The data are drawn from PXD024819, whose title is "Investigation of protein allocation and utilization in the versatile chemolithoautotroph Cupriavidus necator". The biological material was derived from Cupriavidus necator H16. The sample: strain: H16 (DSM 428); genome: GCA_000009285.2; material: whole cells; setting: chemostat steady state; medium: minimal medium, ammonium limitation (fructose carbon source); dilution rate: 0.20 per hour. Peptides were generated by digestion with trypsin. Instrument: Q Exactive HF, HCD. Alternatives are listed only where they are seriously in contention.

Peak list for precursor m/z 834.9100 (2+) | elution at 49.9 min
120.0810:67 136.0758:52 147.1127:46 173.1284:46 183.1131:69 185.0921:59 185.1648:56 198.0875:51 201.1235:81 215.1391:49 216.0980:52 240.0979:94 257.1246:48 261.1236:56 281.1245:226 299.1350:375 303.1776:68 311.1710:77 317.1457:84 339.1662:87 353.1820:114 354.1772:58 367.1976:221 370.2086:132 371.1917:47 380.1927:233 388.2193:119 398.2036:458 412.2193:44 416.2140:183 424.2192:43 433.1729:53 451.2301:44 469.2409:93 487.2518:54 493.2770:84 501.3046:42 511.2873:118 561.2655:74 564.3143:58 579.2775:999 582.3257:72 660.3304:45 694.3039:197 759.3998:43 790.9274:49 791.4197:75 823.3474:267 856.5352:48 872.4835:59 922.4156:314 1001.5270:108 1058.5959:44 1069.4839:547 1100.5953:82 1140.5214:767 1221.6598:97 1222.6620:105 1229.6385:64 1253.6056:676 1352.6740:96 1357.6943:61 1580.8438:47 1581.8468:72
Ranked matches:
- GGTTVIAFVEDPDGYK: 99%
Modified residues: none
Chemical formula: C75H113N17O26
Precursor mass error: +0.7 ppm
Share of listed intensity explained: 68%
Protein: Lactoylglutathione lyase (gloA1, Q0KEA4)
Organism: Cupriavidus necator
What each peak is:
mz,ion
579.28,y5
1140.52,y10
1253.61,y11
1069.48,y9
398.20,b5-H2O
299.14,b4-H2O
922.42,y8
823.35,y7
367.20,y3
694.30,y6
416.21,b5
388.22,a5
511.29,b6-H2O
1352.67,y12
317.15,b4
201.12,internal-TV
561.27,y5-H2O
582.33,b7-H2O
183.11,internal-TV-H2O
120.08,immonium F
433.17,internal-PDGY
216.10,b3
136.08,immonium Y
198.09,b3-H2O
173.13,internal-TV-CO
147.11,y1